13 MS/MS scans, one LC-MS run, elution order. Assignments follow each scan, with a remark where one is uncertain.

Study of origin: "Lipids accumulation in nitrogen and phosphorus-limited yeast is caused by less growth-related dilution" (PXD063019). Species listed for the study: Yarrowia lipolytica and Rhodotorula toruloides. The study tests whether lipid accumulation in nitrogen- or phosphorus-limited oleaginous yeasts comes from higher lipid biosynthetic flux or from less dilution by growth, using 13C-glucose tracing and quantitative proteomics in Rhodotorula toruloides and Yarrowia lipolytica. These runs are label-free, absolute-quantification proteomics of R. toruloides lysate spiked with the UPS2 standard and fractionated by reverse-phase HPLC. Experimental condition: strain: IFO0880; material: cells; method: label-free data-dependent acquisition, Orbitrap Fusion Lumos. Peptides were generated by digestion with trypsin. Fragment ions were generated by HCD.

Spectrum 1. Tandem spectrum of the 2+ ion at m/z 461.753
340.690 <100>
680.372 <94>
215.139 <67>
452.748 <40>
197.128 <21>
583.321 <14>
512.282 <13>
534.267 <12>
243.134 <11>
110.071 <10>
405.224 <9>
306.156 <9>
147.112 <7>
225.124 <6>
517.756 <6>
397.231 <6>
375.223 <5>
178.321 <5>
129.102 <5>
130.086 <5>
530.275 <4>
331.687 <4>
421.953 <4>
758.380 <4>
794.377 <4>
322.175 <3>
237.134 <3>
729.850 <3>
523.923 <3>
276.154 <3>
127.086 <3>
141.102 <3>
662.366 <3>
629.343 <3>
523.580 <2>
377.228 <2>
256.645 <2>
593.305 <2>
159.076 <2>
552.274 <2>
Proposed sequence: ELPAHVEK
Posterior probability: 0.99
PTMs: none; Calculated mass: 921.4920 Da; Specificity: one end was not made by the enzyme
Fragment assignments:
immonium H: 110.071
y1-H2O: 129.102
y1-NH3: 130.086
y1: 147.112
a2: 215.139
b2-H2O: 225.124
internal HV: 237.134
b2: 243.134
y4(2+): 256.645
y2: 276.154
internal PAH: 306.156
b3-H2O: 322.175
y6-H2O(2+): 331.687
y6(2+): 340.690
y3: 375.223
y7(2+): 397.231
internal PAHV: 405.224
prec-H2O(2+): 452.748
y4: 512.282
b5-H2O: 530.275
internal PAHVE: 534.267
y5: 583.321
b6-H2O: 629.343
y6-H2O: 662.366
y6: 680.372
b7-H2O: 758.380

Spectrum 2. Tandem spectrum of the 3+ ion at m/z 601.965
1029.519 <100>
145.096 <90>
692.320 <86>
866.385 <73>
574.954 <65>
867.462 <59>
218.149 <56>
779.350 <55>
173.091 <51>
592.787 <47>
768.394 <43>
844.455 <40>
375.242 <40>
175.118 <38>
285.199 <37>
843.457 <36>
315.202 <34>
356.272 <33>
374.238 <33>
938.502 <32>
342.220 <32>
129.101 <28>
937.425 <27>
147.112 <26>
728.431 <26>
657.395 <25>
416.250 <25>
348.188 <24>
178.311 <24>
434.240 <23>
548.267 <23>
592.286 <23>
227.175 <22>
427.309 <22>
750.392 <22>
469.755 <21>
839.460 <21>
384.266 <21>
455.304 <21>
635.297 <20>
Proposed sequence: GADARPLSVASSGSAEGGSK
Posterior probability: 0.90
PTMs: none; Calculated mass: 1802.8759 Da; Specificity: one end was not made by the enzyme
Fragment assignments:
y1-H2O: 129.101
y1: 147.112
y4: 348.188
b9(2+): 434.240
b10(2+): 469.755
y6: 548.267
y7: 635.297
y8: 692.320
b8-H2O: 750.392
b8: 768.394
y9: 779.350
y10: 866.385
b9: 867.462
y11: 937.425
b10: 938.502

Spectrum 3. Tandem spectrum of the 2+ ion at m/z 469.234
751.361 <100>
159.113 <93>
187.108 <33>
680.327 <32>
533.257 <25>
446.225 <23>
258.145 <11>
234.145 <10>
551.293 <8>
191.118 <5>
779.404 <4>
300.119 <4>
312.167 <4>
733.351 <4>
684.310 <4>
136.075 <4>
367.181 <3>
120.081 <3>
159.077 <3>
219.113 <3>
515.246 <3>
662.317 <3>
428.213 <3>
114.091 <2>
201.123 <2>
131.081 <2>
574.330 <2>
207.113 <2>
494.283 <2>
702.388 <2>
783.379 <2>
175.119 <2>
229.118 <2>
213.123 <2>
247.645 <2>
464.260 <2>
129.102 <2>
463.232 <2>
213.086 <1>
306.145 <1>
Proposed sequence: SVAFSPDSK
Posterior probability: 0.99
PTMs: none; Calculated mass: 936.4553 Da; Specificity: one end was not made by the enzyme
Fragment assignments:
immonium F: 120.081
y1-H2O: 129.102
a2: 159.113
b2: 187.108
internal AF-CO: 191.118
internal PD: 213.086
internal AF: 219.113
y2: 234.145
b3: 258.145
internal SPD: 300.119
internal AFS: 306.145
y7-H2O(2+): 367.181
y4-H2O: 428.213
y4: 446.225
y5-H2O: 515.246
y5: 533.257
y6-H2O: 662.317
y6: 680.327
y7-H2O: 733.351
y7: 751.361

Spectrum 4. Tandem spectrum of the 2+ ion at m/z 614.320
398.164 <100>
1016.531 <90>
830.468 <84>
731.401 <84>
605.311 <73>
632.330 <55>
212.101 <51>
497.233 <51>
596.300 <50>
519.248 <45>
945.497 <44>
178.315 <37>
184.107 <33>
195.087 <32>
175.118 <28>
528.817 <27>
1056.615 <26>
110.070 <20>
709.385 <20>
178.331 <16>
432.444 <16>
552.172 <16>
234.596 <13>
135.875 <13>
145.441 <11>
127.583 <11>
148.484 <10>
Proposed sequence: QT[Dehydrated]ADVVLGTGER
Posterior probability: 0.85
PTMs: dehydration on T2; Calculated mass: 1226.6255 Da
Fragment assignments:
y1: 175.118
a2: 184.107
b2: 212.101
b4: 398.164
b5: 497.233
y5: 519.248
b6: 596.300
prec-H2O(2+): 605.311
y6: 632.330
b7: 709.385
y7: 731.401
y8: 830.468
y9: 945.497
y10: 1016.531

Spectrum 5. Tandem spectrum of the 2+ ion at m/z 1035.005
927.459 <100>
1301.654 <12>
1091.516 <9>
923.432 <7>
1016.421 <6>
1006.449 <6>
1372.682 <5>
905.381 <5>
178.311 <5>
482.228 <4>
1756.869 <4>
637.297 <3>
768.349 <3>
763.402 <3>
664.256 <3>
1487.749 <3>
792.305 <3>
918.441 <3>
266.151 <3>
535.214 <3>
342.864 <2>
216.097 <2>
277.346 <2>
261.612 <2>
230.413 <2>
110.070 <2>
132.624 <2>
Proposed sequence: SQPPATDAPLPAPSTSSSETK
Posterior probability: 0.90
PTMs: none; Calculated mass: 2067.9960 Da; Specificity: one end was not made by the enzyme
Fragment assignments:
b2: 216.097
internal PPA: 266.151
b8: 768.349
y19-H2O(2+): 918.441
y9: 923.432
y19(2+): 927.459
y11: 1091.516
y13: 1301.654
y14: 1372.682
y18: 1756.869

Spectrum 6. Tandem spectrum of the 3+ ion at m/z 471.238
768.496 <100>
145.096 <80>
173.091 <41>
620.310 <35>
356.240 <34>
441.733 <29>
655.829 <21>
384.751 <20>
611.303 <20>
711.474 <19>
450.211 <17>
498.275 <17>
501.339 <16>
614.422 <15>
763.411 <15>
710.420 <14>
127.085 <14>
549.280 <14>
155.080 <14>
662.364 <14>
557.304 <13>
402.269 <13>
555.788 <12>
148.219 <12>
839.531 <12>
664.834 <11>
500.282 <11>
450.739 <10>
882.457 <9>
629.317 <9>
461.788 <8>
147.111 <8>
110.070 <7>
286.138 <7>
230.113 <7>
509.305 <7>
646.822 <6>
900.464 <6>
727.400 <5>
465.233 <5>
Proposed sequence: no confident match

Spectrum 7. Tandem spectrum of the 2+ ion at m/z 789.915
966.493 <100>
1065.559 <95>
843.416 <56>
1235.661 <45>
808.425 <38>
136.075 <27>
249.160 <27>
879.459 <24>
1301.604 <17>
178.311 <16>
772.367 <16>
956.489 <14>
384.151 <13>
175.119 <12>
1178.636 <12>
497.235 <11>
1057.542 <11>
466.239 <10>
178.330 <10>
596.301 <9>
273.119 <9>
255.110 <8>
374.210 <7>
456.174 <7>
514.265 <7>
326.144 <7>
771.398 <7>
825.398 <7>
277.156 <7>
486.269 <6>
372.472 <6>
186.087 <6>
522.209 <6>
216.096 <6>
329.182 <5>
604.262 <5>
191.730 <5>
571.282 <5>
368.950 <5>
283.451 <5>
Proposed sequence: ANSAGIVSAGYTQALR
Posterior probability: 0.99
PTMs: none; Calculated mass: 1577.8162 Da
Fragment assignments:
immonium Y: 136.075
y1: 175.119
b2: 186.087
internal SAG: 216.096
b3-H2O: 255.110
b3: 273.119
b4-H2O: 326.144
internal SAGI: 329.182
b5-NH3: 384.151
b6-NH3: 497.235
b6: 514.265
b7-NH3: 596.301
b9: 771.398
y7: 808.425
y8: 879.459
y9: 966.493
y10: 1065.559
y11: 1178.636
y12: 1235.661

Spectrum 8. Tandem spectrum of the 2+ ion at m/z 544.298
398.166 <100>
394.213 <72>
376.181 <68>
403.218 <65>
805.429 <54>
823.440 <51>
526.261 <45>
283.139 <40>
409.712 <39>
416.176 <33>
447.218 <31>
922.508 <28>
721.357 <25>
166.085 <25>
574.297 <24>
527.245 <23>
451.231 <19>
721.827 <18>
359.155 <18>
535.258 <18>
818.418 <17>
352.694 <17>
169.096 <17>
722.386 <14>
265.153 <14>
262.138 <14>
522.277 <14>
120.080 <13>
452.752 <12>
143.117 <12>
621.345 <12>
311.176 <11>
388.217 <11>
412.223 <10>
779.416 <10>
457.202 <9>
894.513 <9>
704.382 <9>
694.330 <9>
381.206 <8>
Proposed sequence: RHIDVTTVF
Posterior probability: 0.99
PTMs: none; Calculated mass: 1086.5822 Da; Specificity: one end was not made by the enzyme
Fragment assignments:
immonium F: 120.080
y1: 166.085
y2: 265.153
b5(2+): 311.176
b6-H2O(2+): 352.694
b7-H2O(2+): 403.218
b7(2+): 412.223
b8-H2O(2+): 452.752
b4: 522.277
b5: 621.345
b6-H2O: 704.382
b6: 722.386
b7-H2O: 805.429
b7: 823.440
a8: 894.513
b8: 922.508

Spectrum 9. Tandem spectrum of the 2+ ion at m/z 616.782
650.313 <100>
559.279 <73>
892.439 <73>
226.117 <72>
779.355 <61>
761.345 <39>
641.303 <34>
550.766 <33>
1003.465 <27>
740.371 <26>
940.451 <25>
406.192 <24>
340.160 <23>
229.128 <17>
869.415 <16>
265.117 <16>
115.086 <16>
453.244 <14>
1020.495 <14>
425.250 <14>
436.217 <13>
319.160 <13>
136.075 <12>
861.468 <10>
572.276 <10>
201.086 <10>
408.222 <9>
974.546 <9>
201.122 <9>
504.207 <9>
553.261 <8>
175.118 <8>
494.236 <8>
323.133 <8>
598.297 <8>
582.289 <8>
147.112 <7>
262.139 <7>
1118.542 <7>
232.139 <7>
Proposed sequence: EYAEVFW[Dioxidation]TR
Posterior probability: 0.90
PTMs: dioxidation on W7; Calculated mass: 1231.5510 Da
Fragment assignments:
immonium Y: 136.075
y1: 175.118
a2: 265.117
y3: 494.236
y4: 641.303
y5: 740.371
y6: 869.415
y7: 940.451

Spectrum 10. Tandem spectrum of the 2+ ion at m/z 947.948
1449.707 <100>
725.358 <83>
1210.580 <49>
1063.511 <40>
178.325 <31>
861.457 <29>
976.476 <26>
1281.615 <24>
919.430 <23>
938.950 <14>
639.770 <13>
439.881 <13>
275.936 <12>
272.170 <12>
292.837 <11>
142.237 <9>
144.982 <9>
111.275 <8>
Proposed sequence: SAEGTPAAFSN[Deamidated]GFSGPLGAR
Posterior probability: 0.90
PTMs: deamidation on N11; Calculated mass: 1893.8857 Da
Fragment assignments:
y15(2+): 725.358
y9: 861.457
prec-H2O(2+): 938.950
y10: 976.476
y11: 1063.511
y12: 1210.580
y13: 1281.615
y15: 1449.707

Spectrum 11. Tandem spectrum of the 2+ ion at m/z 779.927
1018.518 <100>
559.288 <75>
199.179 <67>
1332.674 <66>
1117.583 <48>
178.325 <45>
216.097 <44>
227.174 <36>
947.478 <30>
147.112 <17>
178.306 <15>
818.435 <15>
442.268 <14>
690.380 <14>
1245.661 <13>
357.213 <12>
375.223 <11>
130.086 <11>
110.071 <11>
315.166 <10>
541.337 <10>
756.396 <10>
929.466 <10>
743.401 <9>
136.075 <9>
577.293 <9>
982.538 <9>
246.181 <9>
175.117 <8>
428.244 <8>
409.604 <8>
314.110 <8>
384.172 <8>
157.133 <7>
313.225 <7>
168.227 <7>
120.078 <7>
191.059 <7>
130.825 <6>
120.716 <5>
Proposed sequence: LISQVAEQLW[Oxidation]EVK
Posterior probability: 0.90
PTMs: oxidation on W10; Calculated mass: 1557.8403 Da
Fragment assignments:
y1-NH3: 130.086
y1: 147.112
a2: 199.179
internal SQ: 216.097
b2: 227.174
y2: 246.181
internal SQV: 315.166
y3-H2O: 357.213
y3: 375.223
b4: 442.268
b5: 541.337
y9(2+): 559.288
y4: 577.293
y5: 690.380
y6: 818.435
y7-H2O: 929.466
y7: 947.478
b9: 982.538
y8: 1018.518
y9: 1117.583
y10: 1245.661
y11: 1332.674

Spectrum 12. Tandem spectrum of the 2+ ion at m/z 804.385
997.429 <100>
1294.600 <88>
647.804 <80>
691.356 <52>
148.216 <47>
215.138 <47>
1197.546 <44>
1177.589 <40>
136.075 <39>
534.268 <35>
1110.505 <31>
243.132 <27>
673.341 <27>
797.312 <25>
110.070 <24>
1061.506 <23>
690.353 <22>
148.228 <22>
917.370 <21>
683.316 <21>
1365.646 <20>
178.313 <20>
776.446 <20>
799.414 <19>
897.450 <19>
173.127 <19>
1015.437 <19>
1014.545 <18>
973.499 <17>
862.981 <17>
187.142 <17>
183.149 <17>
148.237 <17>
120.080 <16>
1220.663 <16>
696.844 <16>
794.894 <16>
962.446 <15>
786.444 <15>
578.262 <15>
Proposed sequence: ELAPSISIDMMSGEK
Posterior probability: 0.90
PTMs: none; Calculated mass: 1606.7582 Da; Specificity: one end was not made by the enzyme
Fragment assignments:
a2: 215.138
b2: 243.132
y12(2+): 647.804
y13(2+): 683.316
y7: 797.312
y9: 997.429
y10: 1110.505
y11: 1197.546
y12: 1294.600
y13: 1365.646

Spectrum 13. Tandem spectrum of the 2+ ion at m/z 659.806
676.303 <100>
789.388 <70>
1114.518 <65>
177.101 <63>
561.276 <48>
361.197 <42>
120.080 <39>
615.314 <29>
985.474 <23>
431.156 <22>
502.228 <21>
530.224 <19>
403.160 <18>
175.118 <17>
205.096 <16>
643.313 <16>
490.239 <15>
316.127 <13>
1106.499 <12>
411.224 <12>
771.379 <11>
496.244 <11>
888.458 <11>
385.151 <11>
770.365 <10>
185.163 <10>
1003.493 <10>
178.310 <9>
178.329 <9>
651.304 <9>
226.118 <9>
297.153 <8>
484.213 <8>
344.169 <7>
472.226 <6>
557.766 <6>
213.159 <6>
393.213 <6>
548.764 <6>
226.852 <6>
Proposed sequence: GFEN[Ammonia-loss]VLDAEWR
Posterior probability: 0.75
Fragment assignments:
immonium F: 120.080
y1: 175.118
a2: 177.101
internal VL-CO: 185.163
b2: 205.096
internal VL: 213.159
b3-H2O: 316.127
y2-NH3: 344.169
y2: 361.197
a4: 403.160
b4: 431.156
y3-H2O: 472.226
y3: 490.239
a5: 502.228
b5: 530.224
y9(2+): 557.766
y4: 561.276
a6: 615.314
b6: 643.313
y5: 676.303
y6-H2O: 771.379
y6: 789.388
y7: 888.458
y8: 985.474
y9: 1114.518